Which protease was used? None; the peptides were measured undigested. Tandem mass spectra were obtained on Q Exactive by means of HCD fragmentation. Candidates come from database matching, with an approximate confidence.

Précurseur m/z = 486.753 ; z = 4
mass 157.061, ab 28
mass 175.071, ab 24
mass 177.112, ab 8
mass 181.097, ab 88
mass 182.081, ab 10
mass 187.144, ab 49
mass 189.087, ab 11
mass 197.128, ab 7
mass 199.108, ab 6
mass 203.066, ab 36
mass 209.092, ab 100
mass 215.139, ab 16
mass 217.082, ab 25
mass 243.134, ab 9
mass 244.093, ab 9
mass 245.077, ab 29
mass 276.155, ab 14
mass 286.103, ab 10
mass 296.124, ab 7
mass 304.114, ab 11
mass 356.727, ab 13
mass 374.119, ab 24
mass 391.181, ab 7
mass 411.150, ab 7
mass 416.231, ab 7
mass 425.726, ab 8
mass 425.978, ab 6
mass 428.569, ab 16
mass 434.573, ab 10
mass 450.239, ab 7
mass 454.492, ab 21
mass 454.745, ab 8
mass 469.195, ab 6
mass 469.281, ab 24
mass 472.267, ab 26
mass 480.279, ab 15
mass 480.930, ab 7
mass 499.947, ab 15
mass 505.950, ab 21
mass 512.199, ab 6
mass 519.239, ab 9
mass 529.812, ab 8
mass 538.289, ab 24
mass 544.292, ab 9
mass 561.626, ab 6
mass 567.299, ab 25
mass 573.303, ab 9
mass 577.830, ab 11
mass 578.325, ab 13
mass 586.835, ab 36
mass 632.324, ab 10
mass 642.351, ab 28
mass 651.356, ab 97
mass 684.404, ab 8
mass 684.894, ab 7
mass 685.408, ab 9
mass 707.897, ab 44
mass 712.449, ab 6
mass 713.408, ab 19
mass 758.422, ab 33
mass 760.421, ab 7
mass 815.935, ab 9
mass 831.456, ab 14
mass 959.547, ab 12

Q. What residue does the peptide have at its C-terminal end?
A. It is glutamate (E).

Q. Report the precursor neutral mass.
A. (m/z − 1.00728) × 4 = 1942.983 Da.

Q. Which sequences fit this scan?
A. EPSDTIENVKAKIQDKE
Confidence: 0.99

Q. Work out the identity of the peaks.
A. internal-SD-CO = 175.071 | internal-TI-CO = 187.144 | internal-DT-CO = 189.087 | internal-TI-H2O = 197.128 | a2 = 199.108 | internal-SD = 203.066 | b2-H2O = 209.092 | internal-TI = 215.139 | internal-DT = 217.082 | internal-IE = 243.134 | internal-EN = 244.093 | y2 = 276.155 | internal-SDT-H2O = 286.103 | b3-H2O = 296.124 | internal-SDT = 304.114 | y3 = 391.181 | b4-H2O = 411.150 | y7^2 = 416.231 | y11^3 = 434.573 | y16^4 = 454.492 | y16^4 M+1 = 454.745 | y12^3 = 472.267 | y8^2 = 480.279 | y13^3 = 505.950 | b5-H2O = 512.199 | y4 = 519.239 | y9^2 = 529.812 | y14^3 = 544.292 | y15^3 = 573.303 | y10-H2O^2 = 577.830 | y10-NH3^2 = 578.325 | y10^2 = 586.835 | y5 = 632.324 | y11-H2O^2 = 642.351 | y11^2 = 651.356 | y12^2 = 707.897 | y13^2 = 758.422 | y6 = 760.421 | y14^2 = 815.935 | y7 = 831.456 | y8 = 959.547